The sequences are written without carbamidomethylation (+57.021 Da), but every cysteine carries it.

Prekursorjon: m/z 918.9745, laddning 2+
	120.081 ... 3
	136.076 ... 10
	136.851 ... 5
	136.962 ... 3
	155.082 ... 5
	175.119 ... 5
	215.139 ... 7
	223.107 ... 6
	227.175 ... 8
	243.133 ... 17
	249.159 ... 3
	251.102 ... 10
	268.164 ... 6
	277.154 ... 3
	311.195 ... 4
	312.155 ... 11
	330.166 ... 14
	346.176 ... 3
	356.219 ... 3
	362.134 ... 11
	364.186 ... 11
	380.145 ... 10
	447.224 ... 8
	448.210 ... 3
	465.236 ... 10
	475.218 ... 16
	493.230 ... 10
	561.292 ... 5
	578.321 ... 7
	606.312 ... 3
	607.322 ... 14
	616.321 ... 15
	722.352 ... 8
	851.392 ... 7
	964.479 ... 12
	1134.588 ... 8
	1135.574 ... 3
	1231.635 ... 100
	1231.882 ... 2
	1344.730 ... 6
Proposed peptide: LESYLPGILEDMTSIR
Estimated probability: 99%
Other contenders: none in contention
Mods: none | Monoisotopic mass: 1835.9339 Da | Source protein: VWFA domain-containing protein (COL6A6, A0ABI7ZNB0) | Residues: 1213-1228 | Observed mass: 1835.934 Da
Fragment annotation:
175.119	y1
607.322	y5
722.352	y6
851.392	y7
964.479	y8
1134.588	y10
1231.635	y11
616.321	y11 2+
1344.730	y12
243.133	b2
330.166	b3
493.230	b4
606.312	b5
312.155	b3-H2O
475.218	b4-H2O
215.139	a2
465.236	a4
578.321	a5
155.082	internal-PG
223.107	internal-SY-CO
227.175	internal-IL
249.159	internal-YL-CO
251.102	internal-SY
268.164	internal-LPG
277.154	internal-YL
346.176	internal-SYL-H2O
356.219	internal-ILE
362.134	internal-ESY-H2O
364.186	internal-SYL
380.145	internal-ESY
136.076	Imm-Y

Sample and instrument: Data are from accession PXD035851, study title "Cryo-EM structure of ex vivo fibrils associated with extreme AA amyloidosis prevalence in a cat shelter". Sample: Felis catus. Sample details: strain: domestic short hair; material: kidney; health: AA amyloidosis with renal failure; setting: animal shelter. Protein digestion was performed with trypsin. Precursors were fragmented using HCD; instrument: Q Exactive.